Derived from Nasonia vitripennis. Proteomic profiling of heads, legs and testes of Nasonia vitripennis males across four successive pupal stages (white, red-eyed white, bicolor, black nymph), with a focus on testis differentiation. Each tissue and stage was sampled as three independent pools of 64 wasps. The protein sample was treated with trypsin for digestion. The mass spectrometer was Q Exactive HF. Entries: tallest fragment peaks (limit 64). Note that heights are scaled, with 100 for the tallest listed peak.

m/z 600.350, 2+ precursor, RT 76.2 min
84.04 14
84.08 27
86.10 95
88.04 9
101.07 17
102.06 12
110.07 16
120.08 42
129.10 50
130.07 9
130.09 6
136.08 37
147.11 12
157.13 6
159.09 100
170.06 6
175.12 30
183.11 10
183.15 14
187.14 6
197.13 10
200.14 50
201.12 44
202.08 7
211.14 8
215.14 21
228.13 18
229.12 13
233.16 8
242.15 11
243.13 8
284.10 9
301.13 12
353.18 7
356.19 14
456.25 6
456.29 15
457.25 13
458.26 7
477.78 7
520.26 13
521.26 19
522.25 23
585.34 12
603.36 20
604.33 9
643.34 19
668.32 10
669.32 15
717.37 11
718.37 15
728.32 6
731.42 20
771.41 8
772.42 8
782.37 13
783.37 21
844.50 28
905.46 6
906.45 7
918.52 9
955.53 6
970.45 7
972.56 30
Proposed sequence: NIQLQFPALR
Assignment confidence: 99%
Also possible: none close
Modifications: none | Explained intensity: 35% | Bond coverage: 6 of 9 | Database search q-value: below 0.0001 | Observed mass: 1198.685 Da | Order taken from the database: N1-I2, P7-L9
Assignments: 84.04 (imm(Q-NH3)), 86.10 (imm(L/I)), 101.07 (imm(Q)), 120.08 (imm(F)), 175.12 (y1), 200.14 (a2), 228.13 (b2), 356.19 (b3), 456.29 (y4), 603.36 (y5), 731.42 (y6), 844.50 (y7), 955.53 (y8-NH3), 972.56 (y8)